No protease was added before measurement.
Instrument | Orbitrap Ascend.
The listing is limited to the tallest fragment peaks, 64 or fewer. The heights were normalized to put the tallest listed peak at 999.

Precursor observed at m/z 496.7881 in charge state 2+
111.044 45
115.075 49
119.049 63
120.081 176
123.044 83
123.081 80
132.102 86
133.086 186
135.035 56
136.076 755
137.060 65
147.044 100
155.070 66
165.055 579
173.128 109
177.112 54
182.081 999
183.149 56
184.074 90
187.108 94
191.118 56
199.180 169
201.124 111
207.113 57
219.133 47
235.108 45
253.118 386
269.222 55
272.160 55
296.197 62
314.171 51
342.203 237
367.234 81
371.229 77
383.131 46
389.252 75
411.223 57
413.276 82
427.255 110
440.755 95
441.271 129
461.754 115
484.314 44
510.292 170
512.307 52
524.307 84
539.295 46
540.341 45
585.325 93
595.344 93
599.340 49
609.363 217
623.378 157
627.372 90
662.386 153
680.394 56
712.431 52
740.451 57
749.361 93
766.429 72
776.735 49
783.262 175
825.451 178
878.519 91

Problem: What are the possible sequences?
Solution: LLDVVSLAY (confidence 99%)

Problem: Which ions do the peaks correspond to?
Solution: 136.076 = Imm-Y, 182.081 = y1, 199.180 = a2, 235.108 = y2-H2O, 253.118 = y2, 272.160 = internal SLA, 314.171 = internal DVV, 342.203 = b3, 371.229 = internal VSLA, 413.276 = a4, 427.255 = internal LDVV, 441.271 = b4, 540.341 = b5, 609.363 = b6-H2O, 627.372 = b6, 740.451 = b7